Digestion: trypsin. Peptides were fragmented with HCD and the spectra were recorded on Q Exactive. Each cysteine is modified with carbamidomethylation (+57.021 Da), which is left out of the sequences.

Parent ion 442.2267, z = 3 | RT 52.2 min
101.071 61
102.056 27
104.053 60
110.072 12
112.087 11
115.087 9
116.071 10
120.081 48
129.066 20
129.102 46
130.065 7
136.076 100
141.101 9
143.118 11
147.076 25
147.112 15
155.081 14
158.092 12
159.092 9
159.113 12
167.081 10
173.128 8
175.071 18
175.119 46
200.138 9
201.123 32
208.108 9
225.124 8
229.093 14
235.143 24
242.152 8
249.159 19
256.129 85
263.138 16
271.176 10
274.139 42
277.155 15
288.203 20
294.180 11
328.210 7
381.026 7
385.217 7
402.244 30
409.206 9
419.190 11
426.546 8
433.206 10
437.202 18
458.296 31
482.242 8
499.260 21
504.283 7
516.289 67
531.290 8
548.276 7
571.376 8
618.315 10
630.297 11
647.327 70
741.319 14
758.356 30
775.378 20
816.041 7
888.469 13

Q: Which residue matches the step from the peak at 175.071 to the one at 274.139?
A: The residue mass of valine (V) is 99.068, which matches the gap of 99.068.

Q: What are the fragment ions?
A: 101.071: imm(Q), 104.053: imm(M), 112.087: imm(R-NH3), 136.076: imm(Y), 147.076: a2, 158.092: y1-NH3, 175.071: b2, 175.119: y1, 229.093: int(NN), 235.143: int(VY-CO), 249.159: int(YL-CO), 256.129: b3-H2O, 263.138: int(VY), 271.176: y2-NH3, 274.139: b3, 277.155: int(YL), 288.203: y2, 385.217: y3-NH3, 402.244: y3, 409.206: a4, 419.190: b4-H2O, 437.202: b4, 499.260: y4-NH3, 504.283: int(VYLQ), 516.289: y4, 630.297: y5-NH3, 647.327: y5, 758.356: y6-NH3, 775.378: y6, 888.469: y7

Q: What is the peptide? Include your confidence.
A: SSVYLQMNNLR
Confidence: high, 99%